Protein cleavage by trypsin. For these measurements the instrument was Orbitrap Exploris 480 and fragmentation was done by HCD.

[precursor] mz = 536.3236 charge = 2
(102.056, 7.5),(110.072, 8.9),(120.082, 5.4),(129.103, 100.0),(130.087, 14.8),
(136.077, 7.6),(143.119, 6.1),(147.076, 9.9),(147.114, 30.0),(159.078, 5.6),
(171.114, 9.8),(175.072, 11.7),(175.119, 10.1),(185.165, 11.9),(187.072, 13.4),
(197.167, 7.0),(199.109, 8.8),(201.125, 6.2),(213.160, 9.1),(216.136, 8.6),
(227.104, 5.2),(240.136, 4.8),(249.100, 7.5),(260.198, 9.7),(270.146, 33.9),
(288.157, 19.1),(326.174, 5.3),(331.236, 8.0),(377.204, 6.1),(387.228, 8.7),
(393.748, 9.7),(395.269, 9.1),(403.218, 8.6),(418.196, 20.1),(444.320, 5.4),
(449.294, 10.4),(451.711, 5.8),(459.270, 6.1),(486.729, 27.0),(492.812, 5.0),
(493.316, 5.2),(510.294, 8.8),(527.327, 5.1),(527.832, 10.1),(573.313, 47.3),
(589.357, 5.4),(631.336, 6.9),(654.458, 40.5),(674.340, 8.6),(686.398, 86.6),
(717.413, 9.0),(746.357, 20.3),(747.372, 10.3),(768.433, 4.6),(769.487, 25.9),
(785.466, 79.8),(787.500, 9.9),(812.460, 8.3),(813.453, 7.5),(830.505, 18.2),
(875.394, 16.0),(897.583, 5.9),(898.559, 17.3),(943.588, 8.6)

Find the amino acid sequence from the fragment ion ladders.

The precursor's neutral mass is 1070.633 Da, given m/z 536.3236 and charge 2+.

y ladder from the C-terminus, baseline water + proton = 19.018:
y1 147.114: +128.096 = K
y2 260.198: +113.084 = L/I
y3 331.236: +71.038 = A
y4 444.320: +113.084 = L/I
y6 654.458: +210.138 = a gap that fits L/I + P (order open)
y7 769.487: +115.029 = D
y8 897.583: +128.096 = K
From the final y ion to the full peptide (MH+): 174.06 = a gap that fits A + C, or S + S (order open)

b ladder (N-terminus first), start = proton (1.007):
b2 175.072: +174.065 = a gap that fits A + C, or S + S (order open)
b4 418.196: +243.124 = a gap that fits D + K, or R + S (order open)
b(n) 812.460: +394.264 = a stretch of undetermined residues
From the final b ion to the full peptide (MH+, water subtracted): 241.17 = a gap that fits K + L/I (order open)

Partial sequence: (174.065 Da)KD(210.138 Da)LALK. L = Leu or Ile.

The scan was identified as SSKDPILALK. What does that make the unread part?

- SS: calculated 174.064, observed 174.065
- PI: calculated 210.137, observed 210.138
Peptide mass: 1070.634 Da (calculated).

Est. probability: 0.90
Marked peaks: y1 +K (147.114) | y2 +L (260.198) | y3 +A (331.236) | y4 +L (444.320) | y6 +PI (654.458) | y7 +D (769.487) | y8 +K (897.583) | y8++ (449.294) | y9++ +S (492.812) | b2 +SS (175.072) | b4 +KD (418.196) | b8 (812.460) | y1-H2O (129.103) | y1-NH3 (130.087) | a2 (147.076) | parent-H2O++ (527.327) | internal-DPI (326.174) | internal-PILA (395.269) | y9++ isotope (493.316)
Probably mixed in: KLIQLVTEK [z=2] - y3 (377.204) | y5 (589.357) | y6 (717.413) | y7 (830.505) | y8 (943.588)